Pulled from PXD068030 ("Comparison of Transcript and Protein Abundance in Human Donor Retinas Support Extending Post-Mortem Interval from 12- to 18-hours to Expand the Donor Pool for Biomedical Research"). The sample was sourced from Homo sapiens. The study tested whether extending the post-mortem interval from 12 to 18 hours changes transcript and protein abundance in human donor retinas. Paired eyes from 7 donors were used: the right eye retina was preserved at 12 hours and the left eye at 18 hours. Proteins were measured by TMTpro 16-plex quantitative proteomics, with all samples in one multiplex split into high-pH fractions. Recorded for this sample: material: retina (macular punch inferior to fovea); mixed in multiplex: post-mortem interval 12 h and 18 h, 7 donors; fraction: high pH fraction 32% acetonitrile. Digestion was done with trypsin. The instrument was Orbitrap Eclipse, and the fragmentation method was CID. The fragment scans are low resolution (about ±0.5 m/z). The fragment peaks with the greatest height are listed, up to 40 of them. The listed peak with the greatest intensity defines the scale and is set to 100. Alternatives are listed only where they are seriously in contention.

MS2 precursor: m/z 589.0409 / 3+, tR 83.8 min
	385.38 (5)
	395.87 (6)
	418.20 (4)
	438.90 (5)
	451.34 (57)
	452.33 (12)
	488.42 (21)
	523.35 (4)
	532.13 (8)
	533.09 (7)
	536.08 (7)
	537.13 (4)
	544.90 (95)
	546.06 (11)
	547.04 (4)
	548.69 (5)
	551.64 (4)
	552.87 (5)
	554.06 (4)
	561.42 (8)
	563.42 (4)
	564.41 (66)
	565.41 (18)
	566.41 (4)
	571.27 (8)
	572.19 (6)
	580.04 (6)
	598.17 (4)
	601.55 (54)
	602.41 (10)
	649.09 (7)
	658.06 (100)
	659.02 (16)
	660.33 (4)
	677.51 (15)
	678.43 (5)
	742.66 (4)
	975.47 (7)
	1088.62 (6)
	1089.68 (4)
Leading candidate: (tmtpro)-LNSGLGQ(deam)LILK(tmtpro)
Posterior probability: 65%
Competing matches: (tmtpro)-LN(deam)SGLGQLILK(tmtpro) 25%
Annotated peaks (best match):
658.06 → b10++
544.90 → b8++
564.41 → y2
451.34 → y1
601.55 → b9++
488.42 → b7++
565.41 → y2 isotope
677.51 → y3
452.33 → y1 isotope
975.47 → b7
1088.62 → b8
678.43 → y3 isotope
418.20 → b1